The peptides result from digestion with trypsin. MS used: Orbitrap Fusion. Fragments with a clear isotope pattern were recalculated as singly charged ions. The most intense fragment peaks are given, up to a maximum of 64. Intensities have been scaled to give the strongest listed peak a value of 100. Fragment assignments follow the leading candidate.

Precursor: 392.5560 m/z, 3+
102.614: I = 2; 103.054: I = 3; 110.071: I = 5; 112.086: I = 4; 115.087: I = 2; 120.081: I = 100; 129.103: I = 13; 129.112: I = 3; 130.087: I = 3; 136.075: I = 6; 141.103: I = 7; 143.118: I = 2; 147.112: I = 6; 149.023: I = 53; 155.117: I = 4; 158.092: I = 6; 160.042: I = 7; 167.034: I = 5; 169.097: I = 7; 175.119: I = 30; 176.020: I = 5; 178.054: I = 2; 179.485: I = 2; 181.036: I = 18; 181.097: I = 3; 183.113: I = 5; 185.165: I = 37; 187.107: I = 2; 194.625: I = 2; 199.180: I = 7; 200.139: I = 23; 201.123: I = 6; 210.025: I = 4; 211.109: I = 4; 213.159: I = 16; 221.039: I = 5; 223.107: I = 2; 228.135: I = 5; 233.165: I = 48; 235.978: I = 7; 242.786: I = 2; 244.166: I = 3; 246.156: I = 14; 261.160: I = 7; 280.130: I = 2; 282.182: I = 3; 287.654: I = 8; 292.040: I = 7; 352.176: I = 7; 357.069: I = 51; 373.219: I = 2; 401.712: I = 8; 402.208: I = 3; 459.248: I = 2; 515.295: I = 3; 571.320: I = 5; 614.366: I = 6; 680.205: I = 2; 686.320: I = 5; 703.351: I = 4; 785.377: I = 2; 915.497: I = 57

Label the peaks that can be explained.
175.119	y1 +R
194.625	y3++ +GR
287.654	y5++ +GE
703.351	y6 +E
352.176	y6++
401.712	y7++ +V
915.497	y8 +L
261.160	b2 +FI
158.092	y1-NH3
686.320	y6-NH3
785.377	y7-NH3
233.165	a2
185.165	internal LV-CO
213.159	internal LV
112.086	imm. R-NH3
120.081	imm. F
129.112	imm. R

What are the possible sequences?
1) FILVEGEGRR, 0.99

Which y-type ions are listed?
y1, y3, y5, y6, y7 and y8.

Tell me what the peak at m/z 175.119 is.
m/z: 175.119 | Ion: y1 | Description: the last residue (R), charge 1+

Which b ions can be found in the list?
b2.